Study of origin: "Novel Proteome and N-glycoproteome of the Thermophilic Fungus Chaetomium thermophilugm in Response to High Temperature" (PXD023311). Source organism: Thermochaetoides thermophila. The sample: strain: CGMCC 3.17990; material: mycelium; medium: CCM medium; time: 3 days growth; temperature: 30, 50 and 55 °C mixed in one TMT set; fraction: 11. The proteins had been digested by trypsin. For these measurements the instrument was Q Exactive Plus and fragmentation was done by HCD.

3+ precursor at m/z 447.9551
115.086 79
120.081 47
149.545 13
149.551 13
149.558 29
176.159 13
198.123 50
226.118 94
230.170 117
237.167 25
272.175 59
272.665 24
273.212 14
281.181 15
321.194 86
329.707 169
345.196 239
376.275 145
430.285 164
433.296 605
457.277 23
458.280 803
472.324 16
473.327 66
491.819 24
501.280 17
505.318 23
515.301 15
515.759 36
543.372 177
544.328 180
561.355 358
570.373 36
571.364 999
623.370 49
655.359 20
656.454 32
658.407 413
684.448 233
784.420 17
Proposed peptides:
- [TMT6plex]-DLIIPQGK[TMT6plex] (99%)
Modified residues: a TMT 6/10/11-plex tag on the N-terminus and a TMT 6/10/11-plex tag on K8 | Elemental formula: C56[13C]8H110N12[15N]2O16 | Monoisotopic mass: 1340.8433 Da | Matched intensity: 89% | Bonds covered: 7 of 7 | Protein's organism: Chaetomium thermophilum | Measured neutral mass: 1340.843 Da | Residues the ladder does not order: none
Fragment annotation:
- 376.275: y1
- 433.296: y2
- 561.355: y3
- 281.181: y3^2+
- 658.407: y4
- 329.707: y4^2+
- 345.196: b1
- 458.280: b2
- 571.364: b3
- 684.448: b4
- 544.328: y3-NH3
- 272.665: y3-NH3^2+
- 321.194: y4-NH3^2+
- 430.285: a2
- 543.372: a3
- 656.454: a4
- 198.123: int PQ-CO
- 226.118: int PQ
- 230.170: cleaved tag